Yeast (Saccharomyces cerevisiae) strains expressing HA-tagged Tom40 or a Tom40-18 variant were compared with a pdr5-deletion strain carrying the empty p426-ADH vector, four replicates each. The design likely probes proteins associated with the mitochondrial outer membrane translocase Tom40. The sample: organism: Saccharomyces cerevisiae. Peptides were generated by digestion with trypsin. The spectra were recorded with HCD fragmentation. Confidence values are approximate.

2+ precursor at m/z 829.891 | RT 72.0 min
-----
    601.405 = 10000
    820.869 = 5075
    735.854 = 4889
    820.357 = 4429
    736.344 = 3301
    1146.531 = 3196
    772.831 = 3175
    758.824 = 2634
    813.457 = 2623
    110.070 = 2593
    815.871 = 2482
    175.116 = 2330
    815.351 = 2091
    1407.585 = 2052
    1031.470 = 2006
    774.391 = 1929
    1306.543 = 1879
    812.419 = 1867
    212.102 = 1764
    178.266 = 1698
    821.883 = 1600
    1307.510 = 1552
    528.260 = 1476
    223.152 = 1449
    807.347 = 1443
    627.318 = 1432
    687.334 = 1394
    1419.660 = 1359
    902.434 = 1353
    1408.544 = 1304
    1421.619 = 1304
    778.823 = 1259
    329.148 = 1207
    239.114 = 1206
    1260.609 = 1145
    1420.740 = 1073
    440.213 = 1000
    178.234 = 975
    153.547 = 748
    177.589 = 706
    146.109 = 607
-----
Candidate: STPNLDEQFVESHR - 0.99
Bond coverage: 9 of 13
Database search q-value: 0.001
Interpreted peaks: [(110.070, "immonium H"), (175.116, "y1+"), (440.213, "internal-PNLD"), (528.260, "y4+"), (627.318, "y5+"), (687.334, "y11++"), (735.854, "y12++"), (774.391, "y6+"), (902.434, "y7+"), (1031.470, "y8+"), (1146.531, "y9+")]